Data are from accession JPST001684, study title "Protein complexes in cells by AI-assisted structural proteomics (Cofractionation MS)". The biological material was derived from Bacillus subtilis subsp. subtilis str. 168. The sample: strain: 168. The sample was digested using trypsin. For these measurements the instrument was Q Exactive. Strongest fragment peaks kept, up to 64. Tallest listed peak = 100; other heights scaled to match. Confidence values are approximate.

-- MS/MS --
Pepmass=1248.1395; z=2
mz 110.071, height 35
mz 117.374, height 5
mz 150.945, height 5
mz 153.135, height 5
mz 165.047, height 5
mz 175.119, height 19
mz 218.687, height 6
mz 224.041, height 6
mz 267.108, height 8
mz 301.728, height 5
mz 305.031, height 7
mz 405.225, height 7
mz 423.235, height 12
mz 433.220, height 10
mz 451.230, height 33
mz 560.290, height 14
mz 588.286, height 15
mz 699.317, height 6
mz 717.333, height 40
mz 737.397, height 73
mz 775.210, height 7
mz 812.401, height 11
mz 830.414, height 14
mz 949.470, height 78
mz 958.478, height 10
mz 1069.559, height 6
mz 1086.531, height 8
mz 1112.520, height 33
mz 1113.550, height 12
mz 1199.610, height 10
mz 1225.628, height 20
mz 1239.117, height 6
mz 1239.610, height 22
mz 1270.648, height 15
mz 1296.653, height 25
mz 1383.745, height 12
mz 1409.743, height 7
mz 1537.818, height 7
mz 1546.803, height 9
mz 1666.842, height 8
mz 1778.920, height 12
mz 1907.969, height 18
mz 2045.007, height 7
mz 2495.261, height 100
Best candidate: EALHHEIQQLALYPDGYSAALR
Match confidence: 50%
Other contenders: EAIHHEIQQLALYPDGYSAALR (confidence 50%)
Observed mass: 2494.264 Da
Fragment matches under the best match:
immonium H: 110.07
y1+: 175.12
int. HE: 267.11
a4+: 423.24
b4-H2O+: 433.22
b4+: 451.23
a5+: 560.29
b5+: 588.29
b6-H2O+: 699.32
b6+: 717.33
y7+: 737.40
b7-H2O+: 812.40
b7+: 830.41
y9+: 949.47
b8+: 958.48
b9+: 1086.53
y10+: 1112.52
b10+: 1199.61
y11+: 1225.63
precursor-H2O++: 1239.12
precursor-NH3++: 1239.61
b11+: 1270.65
y12+: 1296.65
b12+: 1383.75
y13+: 1409.74
y14+: 1537.82
b13+: 1546.80
y16+: 1778.92
y17+: 1907.97
y18+: 2045.01
precursor+: 2495.26